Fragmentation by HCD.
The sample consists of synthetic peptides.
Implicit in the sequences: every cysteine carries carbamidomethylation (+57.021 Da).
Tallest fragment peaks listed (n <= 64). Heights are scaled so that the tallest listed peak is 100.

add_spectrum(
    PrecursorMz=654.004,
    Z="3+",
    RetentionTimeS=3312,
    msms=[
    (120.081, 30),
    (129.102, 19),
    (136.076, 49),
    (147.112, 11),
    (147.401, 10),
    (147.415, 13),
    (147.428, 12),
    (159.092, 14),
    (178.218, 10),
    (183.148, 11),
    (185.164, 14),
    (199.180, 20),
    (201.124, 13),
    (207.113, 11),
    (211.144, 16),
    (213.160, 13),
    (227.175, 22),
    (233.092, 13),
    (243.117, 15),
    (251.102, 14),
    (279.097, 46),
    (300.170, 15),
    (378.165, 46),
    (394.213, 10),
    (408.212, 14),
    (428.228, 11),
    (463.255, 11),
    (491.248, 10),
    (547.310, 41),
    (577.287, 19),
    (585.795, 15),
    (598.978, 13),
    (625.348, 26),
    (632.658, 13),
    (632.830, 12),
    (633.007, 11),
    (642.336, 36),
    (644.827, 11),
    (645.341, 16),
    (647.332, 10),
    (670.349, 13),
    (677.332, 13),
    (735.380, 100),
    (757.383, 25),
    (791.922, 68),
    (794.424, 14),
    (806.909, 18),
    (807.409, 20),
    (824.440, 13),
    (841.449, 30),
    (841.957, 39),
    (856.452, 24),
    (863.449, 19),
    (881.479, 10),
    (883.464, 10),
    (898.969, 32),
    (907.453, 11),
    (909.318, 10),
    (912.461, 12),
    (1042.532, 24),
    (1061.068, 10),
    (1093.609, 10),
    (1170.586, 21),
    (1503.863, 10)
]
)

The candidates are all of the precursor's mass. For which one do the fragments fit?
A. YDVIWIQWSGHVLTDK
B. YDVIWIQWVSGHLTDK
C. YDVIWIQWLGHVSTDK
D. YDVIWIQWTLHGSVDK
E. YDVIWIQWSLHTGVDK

Candidate B, YDVIWIQWVSGHLTDK. b and y ions matched in the spectrum: 15 for A, 17 for B, 15 for C, 15 for D and 15 for E.

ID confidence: 99%
Ions assigned:
735.380 → y12^2
791.922 → y13^2
136.076 → imm(Y)
279.097 → b2
378.165 → b3
841.957 → y14^2 13C
642.336 → y11^2
898.969 → y15^2
841.449 → y14^2
757.383 → y7
1042.532 → y9
856.452 → y8
1170.586 → y10
129.102 → y1-H2O
577.287 → y10-NH3^2
585.795 → y10^2
300.170 → internal-IW
185.164 → internal-VI-CO
251.102 → a2
159.092 → imm(W)
677.332 → b5
670.349 → y6
213.160 → internal-VI
463.255 → a4
147.112 → y1
907.453 → b15^2
428.228 → internal-WIQ
491.248 → b4